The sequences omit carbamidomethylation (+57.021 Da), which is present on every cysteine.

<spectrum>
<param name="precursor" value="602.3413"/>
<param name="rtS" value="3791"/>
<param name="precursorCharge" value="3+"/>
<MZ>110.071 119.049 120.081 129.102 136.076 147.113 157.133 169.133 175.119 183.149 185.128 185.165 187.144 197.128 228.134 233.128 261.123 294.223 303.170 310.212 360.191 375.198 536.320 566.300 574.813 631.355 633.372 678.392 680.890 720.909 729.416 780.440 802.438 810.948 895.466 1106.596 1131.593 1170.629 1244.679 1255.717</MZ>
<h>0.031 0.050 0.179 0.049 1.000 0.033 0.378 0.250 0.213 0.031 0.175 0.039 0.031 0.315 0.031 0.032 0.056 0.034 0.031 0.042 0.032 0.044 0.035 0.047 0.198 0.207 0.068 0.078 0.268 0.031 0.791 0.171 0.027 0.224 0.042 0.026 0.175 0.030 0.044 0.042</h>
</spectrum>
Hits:
  ALYPVIPRDFPFTIR 99%
Modified residues: none; Molecular formula: C88H133N21O20; Calculated mass: 1804.0036 Da; Precursor mass error: -0.8 ppm; Cleavages seen: 10 of 14; Taxon: Homo sapiens; Measured neutral mass: 1804.002 Da
Fragment ions:
| m/z | ion |
|---|---|
| 120.081 | Imm-F |
| 136.076 | Imm-Y |
| 157.133 | a2+ |
| 169.133 | internal PV-CO |
| 175.119 | y1+ |
| 185.128 | b2+ |
| 197.128 | internal PV |
| 233.128 | internal YP-CO |
| 261.123 | internal YP |
| 310.212 | internal PVI |
| 360.191 | internal YPV |
| 536.320 | y4+ |
| 566.300 | y9-NH3++ |
| 574.813 | y9++ |
| 631.355 | y10++ |
| 633.372 | y5+ |
| 678.392 | internal PVIPRD |
| 680.890 | y11++ |
| 720.909 | y12-NH3++ |
| 729.416 | y12++ |
| 780.440 | y6+ |
| 802.438 | y13-NH3++ |
| 810.948 | y13++ |
| 895.466 | y7+ |
| 1131.593 | y9-NH3+ |
| 1244.679 | y10-NH3+ |

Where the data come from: Organism of origin: Homo sapiens. Experimental condition: material: T lymphocyte nuclei; silac mix: resting vs IL-2 stimulated 5 min. Peptides were generated by digestion with trypsin. Dissociation method: HCD.